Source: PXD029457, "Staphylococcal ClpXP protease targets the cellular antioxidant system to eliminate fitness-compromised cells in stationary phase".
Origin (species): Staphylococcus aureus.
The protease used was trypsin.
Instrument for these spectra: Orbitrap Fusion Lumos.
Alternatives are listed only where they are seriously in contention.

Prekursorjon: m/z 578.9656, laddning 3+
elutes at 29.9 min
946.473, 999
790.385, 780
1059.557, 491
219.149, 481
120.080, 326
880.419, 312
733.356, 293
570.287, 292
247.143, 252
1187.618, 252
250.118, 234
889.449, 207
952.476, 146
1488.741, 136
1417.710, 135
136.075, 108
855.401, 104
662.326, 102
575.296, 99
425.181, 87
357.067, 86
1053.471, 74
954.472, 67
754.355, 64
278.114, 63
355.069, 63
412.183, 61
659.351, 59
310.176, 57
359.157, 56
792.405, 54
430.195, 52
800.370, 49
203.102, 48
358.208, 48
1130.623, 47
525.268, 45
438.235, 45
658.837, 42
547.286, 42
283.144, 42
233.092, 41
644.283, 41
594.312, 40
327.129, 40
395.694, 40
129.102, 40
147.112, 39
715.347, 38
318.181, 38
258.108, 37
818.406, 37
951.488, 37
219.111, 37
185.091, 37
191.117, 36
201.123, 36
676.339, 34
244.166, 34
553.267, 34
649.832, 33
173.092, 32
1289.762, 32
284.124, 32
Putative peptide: VFATEGALGVGASHQYK [confident]
Molecular formula: C78H119N21O24
Monoisotopic mass: 1733.8737 Da
Precursor error: +0.7 ppm
Matched intensity: 68%
Bond coverage: 15 of 16
From protein: Probable branched-chain-amino-acid aminotransferase (ilvE, P63512)
Residues: 140-156
Assigned peaks: imm F at 120.080, y1-H2O at 129.102, imm Y at 136.075, y1 at 147.112, int AT at 173.092, int FA-CO at 191.117, int FA at 219.111, a2 at 219.149, b2 at 247.143, int EGA at 258.108, y2 at 310.176, b3 at 318.181, int ATEG at 359.157, y7 2+ at 395.694, y3 at 438.235, y4 at 575.296, y12 2+ at 594.312, y13-H2O 2+ at 649.832, y13 2+ at 658.837, y5 at 662.326, b7 at 676.339, y6-H2O at 715.347, y6 at 733.356, y7 at 790.385, y16 2+ at 818.406, y8 at 889.449, y9 at 946.473, y10 at 1059.557, y12 at 1187.618, y14 at 1417.710, y15 at 1488.741